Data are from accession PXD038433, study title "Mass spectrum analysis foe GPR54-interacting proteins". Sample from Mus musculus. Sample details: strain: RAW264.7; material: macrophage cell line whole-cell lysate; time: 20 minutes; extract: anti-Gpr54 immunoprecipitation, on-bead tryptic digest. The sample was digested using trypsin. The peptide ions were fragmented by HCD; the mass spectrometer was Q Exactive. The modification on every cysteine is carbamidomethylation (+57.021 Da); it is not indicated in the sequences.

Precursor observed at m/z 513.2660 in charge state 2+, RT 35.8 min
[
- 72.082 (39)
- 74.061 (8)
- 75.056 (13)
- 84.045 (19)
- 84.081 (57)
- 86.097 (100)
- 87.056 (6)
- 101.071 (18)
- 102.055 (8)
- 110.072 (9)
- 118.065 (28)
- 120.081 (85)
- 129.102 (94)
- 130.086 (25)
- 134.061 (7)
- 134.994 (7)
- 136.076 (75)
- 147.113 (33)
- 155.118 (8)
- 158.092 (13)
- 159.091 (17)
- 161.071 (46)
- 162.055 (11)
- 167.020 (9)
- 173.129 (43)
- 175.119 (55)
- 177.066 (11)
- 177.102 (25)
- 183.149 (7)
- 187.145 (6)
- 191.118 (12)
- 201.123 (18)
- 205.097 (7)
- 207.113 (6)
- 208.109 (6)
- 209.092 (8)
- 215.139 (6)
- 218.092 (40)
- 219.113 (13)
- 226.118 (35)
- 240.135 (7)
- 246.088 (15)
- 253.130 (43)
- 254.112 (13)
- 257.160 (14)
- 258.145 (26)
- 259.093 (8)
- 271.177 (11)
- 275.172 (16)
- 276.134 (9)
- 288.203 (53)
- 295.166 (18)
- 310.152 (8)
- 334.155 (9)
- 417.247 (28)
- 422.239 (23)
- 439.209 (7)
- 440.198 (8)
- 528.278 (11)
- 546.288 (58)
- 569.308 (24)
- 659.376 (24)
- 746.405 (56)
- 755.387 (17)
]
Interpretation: (+27.99)-NKWFFQK
ID confidence: 0.85
Next best: NK(+27.99)WFFQK (0.05)
The fragments leave the site open.
Calculated mass: 1024.5131 Da
Precursor error: +4.3 ppm
Intensity explained: 35%
Bonds covered: 5 of 6
Source protein: Large ribosomal subunit protein eL27 (Rpl27, P61358)
Location: 127-133
Species: Mus musculus
Stretches of unproven order: N1-K2
Annotated peaks under the best match: {"129.102": "y1-H2O", "120.081": "imm. F", "84.081": "imm. K-NH3", "253.130": "b2-H2O", "147.113": "y1", "258.145": "y2-NH3", "130.086": "y1-NH3", "569.308": "y4", "422.239": "y3", "84.045": "imm. Q-NH3", "101.071": "imm. Q", "159.091": "imm. W", "755.387": "y5", "275.172": "y2", "257.160": "y2-H2O", "254.112": "b2-NH3", "439.209": "b3-H2O", "87.056": "imm. N"}